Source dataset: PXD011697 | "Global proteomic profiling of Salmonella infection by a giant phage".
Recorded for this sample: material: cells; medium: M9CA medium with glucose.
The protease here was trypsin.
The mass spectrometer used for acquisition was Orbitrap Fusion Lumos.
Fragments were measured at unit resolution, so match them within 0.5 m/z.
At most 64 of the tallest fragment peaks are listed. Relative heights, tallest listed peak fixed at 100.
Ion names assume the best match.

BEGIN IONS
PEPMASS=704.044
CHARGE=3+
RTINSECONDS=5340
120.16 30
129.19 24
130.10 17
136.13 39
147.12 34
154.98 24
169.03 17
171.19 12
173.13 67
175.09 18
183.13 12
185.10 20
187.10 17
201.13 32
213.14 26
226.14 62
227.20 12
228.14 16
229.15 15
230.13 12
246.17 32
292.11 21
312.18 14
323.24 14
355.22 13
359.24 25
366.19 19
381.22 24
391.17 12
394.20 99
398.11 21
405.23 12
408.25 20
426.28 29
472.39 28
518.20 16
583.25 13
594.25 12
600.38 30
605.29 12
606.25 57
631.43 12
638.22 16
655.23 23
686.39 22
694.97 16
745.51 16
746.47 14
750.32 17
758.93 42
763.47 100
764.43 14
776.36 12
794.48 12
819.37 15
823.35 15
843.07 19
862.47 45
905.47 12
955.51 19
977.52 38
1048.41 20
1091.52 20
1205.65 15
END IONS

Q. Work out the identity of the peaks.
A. 763.47 -> y6 | 173.13 -> a2 | 862.47 -> y7 | 758.93 -> y13++ | 136.13 -> imm Y | 977.52 -> y8 | 147.12 -> y1 | 246.17 -> y2 | 201.13 -> b2 | 600.38 -> y5 | 426.28 -> b5 | 472.39 -> y4 | 359.24 -> y3 | 408.25 -> b5-H2O | 1091.52 -> y9 | 843.07 -> y15++ | 955.51 -> y18++ | 228.14 -> y2-H2O | 1205.65 -> y10 | 764.43 -> y6 isotope | 355.22 -> b4 | 183.13 -> b2-H2O | 594.25 -> b7 | 905.47 -> b10 | 794.48 -> y14++

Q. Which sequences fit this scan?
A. SLPGAPAPDVNNDVYQLLVK
P(correct): 0.99

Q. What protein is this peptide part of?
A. Uncharacterized protein (SPN3US_0170, G5DER3), residues 373 to 392.